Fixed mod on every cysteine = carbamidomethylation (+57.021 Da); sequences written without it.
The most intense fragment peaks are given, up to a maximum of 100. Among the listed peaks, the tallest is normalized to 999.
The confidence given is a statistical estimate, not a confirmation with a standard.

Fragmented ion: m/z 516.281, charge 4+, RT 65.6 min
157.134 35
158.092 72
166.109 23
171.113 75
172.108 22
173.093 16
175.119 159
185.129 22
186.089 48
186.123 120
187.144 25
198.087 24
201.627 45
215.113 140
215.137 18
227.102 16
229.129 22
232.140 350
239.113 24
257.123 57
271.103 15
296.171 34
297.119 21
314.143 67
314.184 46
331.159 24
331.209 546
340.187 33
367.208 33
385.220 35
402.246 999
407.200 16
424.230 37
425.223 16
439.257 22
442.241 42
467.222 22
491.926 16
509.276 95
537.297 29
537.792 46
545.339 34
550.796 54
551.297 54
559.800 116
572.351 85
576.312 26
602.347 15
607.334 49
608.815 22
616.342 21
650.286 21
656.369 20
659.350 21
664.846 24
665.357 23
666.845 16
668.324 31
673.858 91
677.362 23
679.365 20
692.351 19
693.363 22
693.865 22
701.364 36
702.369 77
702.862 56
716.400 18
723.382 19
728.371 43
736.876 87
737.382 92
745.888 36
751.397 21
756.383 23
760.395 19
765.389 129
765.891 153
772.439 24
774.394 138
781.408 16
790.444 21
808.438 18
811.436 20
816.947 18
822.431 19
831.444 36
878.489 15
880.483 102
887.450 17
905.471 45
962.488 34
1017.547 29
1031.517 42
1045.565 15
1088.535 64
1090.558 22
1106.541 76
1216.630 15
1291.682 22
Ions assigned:
* 157.134 = int(LA-CO)
* 158.092 = y1-NH3
* 166.109 = y3^2+
* 171.113 = int(GL)
* 175.119 = y1
* 185.129 = int(LA)
* 186.089 = int(GQ)
* 186.123 = int(GK)
* 187.144 = int(TL-CO)
* 201.627 = y4^2+
* 215.113 = y2-NH3
* 215.137 = int(TL)
* 227.102 = int(PE)
* 229.129 = a3
* 232.140 = y2
* 239.113 = b3-H2O
* 257.123 = b3
* 297.119 = b4-NH3
* 314.143 = b4
* 314.184 = y3-NH3
* 331.209 = y3
* 340.187 = int(PEL)
* 385.220 = y4-NH3
* 402.246 = y4
* 424.230 = b5-H2O
* 439.257 = int(PELV)
* 442.241 = b5
* 467.222 = int(HTLN[Deamidated])
* 509.276 = b10^2+
* 550.796 = b11-H2O^2+
* 551.297 = b11-H2O^2+ M+1
* 559.800 = b11^2+
* 572.351 = y6
* 576.312 = int(PELVH)
* 607.334 = b12-H2O^2+
* 616.342 = b12^2+
* 664.846 = b13-H2O^2+
* 673.858 = b13^2+
* 677.362 = int(PELVHT)
* 693.363 = b14-H2O^2+
* 693.865 = b14-H2O^2+ M+1
* 702.369 = b14^2+
* 716.400 = y8
* 736.876 = b15-H2O^2+
* 737.382 = b15-H2O^2+ M+1
* 745.888 = b15^2+
* 765.389 = b16-H2O^2+
* 765.891 = b16-H2O^2+ M+1
* 774.394 = b16^2+
* 822.431 = b17-NH3^2+
* 880.483 = b9
* 1017.547 = b10
* 1045.565 = y11
Suggested sequence: AGQGKPELVHTLN[Deamidated]GSGLAVGR (prob. 0.99)
Modifications: deamidation on N13 | Chemical formula: C88H148N28O29 | Intensity explained: 79% | Bond coverage: 15 of 20 | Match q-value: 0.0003 | Precursor neutral mass: 2061.095 Da | Stretches of unproven order: A1-Q3, P6-V9

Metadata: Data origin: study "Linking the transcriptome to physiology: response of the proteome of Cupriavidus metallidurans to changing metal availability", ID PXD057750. Species: Cupriavidus metallidurans CH34. The sample: medium: Tris-buffered mineral salt medium with sodium gluconate. Digestion was done with trypsin. Data were collected with HCD fragmentation on Orbitrap Exploris 480.